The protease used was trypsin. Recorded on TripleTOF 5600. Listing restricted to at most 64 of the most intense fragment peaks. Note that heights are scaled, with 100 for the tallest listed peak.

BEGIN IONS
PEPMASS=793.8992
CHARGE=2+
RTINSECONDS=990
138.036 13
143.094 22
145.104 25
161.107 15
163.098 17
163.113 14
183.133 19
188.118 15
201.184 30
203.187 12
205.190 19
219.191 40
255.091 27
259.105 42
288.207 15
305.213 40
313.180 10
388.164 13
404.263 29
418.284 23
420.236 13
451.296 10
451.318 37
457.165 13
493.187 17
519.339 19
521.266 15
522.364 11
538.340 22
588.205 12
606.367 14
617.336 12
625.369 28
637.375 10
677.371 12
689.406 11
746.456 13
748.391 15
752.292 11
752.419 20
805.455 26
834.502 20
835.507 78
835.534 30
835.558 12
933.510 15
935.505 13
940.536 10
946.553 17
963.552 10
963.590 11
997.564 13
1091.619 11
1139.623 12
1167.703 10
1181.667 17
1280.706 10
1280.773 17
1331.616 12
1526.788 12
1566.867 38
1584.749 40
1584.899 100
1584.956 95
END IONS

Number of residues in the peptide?
The peptide has 11 residues.

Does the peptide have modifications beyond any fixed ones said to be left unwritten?
Yes. To report: an iTRAQ 8-plex tag on K11.

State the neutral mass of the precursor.
1585.784 Da. Working: subtract the proton mass 1.00728 from the m/z, then multiply by 2.

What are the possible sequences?
EFESMQPLSSK[+304.2054]
Confidence in the match: firm

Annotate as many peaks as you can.
451.318 = y1, 538.340 = y2, 835.507 = y5, 963.590 = y6, 1181.667 = y8, 493.187 = b4, 752.292 = b6, 946.553 = y6-NH3, 259.105 = b2-H2O, 305.213 = whole tag

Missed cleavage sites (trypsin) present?
Zero missed sites.

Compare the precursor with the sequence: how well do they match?
Computed m/z 793.9055, giving -7.9 ppm error.